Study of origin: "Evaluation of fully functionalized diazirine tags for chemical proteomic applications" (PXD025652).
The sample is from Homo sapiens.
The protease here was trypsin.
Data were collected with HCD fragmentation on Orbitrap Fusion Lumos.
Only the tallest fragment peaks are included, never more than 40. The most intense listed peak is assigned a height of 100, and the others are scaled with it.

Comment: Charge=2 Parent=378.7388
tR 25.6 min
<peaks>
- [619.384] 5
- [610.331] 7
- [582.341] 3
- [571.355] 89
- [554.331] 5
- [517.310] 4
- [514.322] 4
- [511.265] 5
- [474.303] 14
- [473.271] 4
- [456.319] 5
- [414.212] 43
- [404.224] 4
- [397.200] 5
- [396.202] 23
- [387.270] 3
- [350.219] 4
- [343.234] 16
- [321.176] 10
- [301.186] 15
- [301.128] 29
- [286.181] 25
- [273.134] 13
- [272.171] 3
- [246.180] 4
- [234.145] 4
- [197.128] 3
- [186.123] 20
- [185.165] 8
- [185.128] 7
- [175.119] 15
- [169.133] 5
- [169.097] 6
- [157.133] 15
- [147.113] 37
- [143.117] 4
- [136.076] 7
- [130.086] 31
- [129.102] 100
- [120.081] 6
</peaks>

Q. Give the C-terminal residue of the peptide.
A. That is arginine (R).

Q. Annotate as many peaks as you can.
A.
mz,ion
571.355,y5+
286.181,y5++
186.123,b2+
175.119,y1+
474.303,y4+
169.097,b2-NH3+
554.331,y5-NH3+
387.270,y3+

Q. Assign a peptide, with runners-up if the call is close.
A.
1) GKPSLVR - 0.90

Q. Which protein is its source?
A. ATPase family AAA domain-containing protein 3A (ATAD3A, Q9NVI7), residues 280 to 286 (not unique: other genes encoding it, 2).

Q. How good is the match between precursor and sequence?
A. By calculation the m/z is 378.7400, which means an error of -3.1 ppm.

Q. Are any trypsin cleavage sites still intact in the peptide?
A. Missed sites: 0.